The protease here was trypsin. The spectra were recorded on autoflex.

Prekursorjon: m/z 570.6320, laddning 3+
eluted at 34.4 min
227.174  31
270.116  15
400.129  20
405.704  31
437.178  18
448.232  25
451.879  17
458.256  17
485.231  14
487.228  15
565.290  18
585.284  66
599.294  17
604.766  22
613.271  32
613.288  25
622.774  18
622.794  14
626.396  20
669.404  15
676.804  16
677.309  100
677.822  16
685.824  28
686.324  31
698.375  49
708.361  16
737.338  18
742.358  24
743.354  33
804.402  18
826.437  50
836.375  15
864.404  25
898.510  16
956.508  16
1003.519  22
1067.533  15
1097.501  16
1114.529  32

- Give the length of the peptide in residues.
  The peptide has 13 residues.

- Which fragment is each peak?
  448.232 is y3, 585.284 is y4, 698.375 is y5, 826.437 is y6, 1114.529 is y8, 685.824 is y10^2+, 742.358 is y11^2+, 227.174 is b2, 1097.501 is y8-NH3, 613.288 is y9-NH3^2+, 677.309 is y10-NH3^2+, 686.324 is y10^2+ iso1

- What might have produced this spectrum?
  1. LIIQQC(cam)QQLHC(cam)LR | almost certain

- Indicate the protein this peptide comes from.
  Baculoviral IAP repeat-containing protein 1 (NAIP, Q13075), residues 1254 to 1266.

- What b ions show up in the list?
  b2.